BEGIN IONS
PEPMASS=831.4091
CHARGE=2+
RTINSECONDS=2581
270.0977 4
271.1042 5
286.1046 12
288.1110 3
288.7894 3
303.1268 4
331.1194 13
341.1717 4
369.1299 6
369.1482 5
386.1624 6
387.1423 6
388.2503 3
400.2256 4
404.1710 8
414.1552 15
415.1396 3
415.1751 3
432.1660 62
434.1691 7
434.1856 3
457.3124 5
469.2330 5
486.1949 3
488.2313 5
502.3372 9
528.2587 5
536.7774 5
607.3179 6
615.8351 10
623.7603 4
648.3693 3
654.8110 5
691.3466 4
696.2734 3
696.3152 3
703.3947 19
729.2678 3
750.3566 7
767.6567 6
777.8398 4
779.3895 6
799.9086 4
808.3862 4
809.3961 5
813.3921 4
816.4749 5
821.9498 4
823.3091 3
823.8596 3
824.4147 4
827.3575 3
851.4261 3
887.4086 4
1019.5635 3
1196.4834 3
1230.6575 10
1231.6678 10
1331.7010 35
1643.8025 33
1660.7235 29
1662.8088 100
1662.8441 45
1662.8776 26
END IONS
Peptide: (cam)-SGETPDTTISDLAVAK
Conf.: low, 40%
Labelled peaks:
388.2503 → y4
703.3947 → y7
816.4749 → y8
1230.6575 → y12
615.8351 → y12++
1331.7010 → y13
331.1194 → b3
432.1660 → b4
400.2256 → y8-NH3++
607.3179 → y12-NH3++
414.1552 → b4-H2O
303.1268 → a3
528.2587 → int PDTTI
1231.6678 → y12 M+1

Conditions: Digestion enzyme: trypsin.